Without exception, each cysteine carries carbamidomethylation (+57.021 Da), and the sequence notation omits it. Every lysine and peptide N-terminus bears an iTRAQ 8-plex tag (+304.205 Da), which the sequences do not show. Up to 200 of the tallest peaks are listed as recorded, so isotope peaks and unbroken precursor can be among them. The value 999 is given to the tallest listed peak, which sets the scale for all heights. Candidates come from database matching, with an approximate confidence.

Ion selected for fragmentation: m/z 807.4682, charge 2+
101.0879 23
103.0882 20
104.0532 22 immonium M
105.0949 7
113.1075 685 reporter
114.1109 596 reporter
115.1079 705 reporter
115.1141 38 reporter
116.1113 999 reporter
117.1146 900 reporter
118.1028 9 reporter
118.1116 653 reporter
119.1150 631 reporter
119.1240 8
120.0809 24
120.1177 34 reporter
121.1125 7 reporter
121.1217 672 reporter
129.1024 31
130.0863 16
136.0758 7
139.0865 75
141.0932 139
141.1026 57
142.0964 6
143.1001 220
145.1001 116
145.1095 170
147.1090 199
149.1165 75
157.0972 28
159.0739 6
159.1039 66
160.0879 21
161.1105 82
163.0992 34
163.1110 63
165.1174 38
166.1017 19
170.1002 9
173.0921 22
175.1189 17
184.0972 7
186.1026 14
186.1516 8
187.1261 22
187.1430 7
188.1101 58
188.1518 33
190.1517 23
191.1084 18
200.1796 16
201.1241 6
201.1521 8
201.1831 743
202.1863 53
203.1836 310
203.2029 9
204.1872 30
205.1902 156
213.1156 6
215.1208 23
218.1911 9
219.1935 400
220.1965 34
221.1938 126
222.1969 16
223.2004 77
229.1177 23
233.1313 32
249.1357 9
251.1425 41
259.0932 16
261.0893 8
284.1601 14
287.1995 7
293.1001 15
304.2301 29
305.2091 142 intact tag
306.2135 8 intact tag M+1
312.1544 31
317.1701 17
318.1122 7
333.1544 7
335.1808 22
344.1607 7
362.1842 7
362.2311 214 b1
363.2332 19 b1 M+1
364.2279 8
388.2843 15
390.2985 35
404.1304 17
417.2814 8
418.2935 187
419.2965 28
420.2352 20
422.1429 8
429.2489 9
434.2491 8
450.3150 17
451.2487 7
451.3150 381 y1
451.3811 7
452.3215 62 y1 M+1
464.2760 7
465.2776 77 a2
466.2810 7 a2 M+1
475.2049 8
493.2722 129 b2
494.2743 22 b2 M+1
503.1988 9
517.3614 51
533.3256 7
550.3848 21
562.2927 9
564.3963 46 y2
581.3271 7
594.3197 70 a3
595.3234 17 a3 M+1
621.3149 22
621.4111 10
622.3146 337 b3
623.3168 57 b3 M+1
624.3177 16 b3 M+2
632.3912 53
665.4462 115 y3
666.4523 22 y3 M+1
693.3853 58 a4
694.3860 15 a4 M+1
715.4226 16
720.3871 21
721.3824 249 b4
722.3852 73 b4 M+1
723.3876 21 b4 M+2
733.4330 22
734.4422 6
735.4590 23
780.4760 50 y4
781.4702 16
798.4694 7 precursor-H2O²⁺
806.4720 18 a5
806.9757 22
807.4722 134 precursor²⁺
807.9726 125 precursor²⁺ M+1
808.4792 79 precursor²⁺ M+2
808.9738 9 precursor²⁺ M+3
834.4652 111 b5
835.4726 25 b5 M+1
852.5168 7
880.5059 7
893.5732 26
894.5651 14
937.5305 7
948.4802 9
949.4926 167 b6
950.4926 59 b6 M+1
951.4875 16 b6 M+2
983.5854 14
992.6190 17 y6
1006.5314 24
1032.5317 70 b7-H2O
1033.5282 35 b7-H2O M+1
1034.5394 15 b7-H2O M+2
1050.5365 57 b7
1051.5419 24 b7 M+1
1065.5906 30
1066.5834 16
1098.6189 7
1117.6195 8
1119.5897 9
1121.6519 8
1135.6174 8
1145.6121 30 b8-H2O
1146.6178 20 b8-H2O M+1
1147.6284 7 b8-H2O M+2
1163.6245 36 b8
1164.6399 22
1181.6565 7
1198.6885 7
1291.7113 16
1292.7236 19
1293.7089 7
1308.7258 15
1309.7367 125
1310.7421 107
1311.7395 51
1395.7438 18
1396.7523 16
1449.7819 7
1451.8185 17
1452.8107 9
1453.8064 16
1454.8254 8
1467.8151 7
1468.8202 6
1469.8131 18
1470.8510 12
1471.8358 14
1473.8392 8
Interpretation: GMEVIDTIK
Estimated confidence: 0.99
PTMs: only the fixed ones; Precursor error: -6.3 ppm; Backbone bonds with an ion: 8 of 8; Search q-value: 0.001; Taxon: Microcystis aeruginosa; Residues whose order the peaks leave open: none

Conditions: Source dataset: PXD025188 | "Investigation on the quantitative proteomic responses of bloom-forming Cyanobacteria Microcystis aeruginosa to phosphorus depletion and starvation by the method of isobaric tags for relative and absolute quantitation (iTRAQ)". The sample originates from Microcystis aeruginosa. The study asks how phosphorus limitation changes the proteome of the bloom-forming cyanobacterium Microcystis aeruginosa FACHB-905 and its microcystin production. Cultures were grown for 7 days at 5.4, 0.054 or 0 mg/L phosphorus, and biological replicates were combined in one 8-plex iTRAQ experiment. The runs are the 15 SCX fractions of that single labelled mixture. Experimental condition: strain: FACHB-905; material: cells; medium: BG-11 with varied phosphorus; time: 7 days; mixed conditions: phosphorus 5.4 mg/L (2 replicates), 0.054 mg/L (3 replicates), 0 mg/L (3 replicates); fraction: SCX fraction 6. Digestion: trypsin. The instrument was Q Exactive HF, and the fragmentation method was HCD.